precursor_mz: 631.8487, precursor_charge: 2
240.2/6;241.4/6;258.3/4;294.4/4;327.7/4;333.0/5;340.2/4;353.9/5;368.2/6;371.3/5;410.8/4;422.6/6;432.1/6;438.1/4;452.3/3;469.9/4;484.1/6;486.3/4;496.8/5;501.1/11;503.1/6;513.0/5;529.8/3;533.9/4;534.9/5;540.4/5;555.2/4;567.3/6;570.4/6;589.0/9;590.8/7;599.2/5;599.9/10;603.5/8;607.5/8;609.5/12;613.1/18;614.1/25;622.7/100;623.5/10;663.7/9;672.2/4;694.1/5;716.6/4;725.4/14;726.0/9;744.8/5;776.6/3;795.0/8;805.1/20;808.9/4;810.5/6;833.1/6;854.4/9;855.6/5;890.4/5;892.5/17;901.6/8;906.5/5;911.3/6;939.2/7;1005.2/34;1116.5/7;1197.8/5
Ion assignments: y5 (609.5), y7 (805.1), y8 (892.5), y9 (1005.2), y10(2+) (567.3), b3 (371.3), b5 (555.2), precursor-H2O(2+) (622.7)
Proposed sequence: EKLSPVLAM(ox)MK (0.50); EKLSPVLAMM(ox)K (0.45)
The peaks do not settle the modification site.
Protein's organism: Trichococcus patagoniensis | Measured neutral mass: 1261.683 Da

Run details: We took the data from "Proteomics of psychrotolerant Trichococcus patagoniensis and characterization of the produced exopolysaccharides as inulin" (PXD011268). Origin (species): Trichococcus patagoniensis. Protein digestion was performed with trypsin. Spectra were acquired by CID fragmentation; the instrument was LTQ Orbitrap. Fragments were measured at unit resolution, so match them within 0.5 m/z.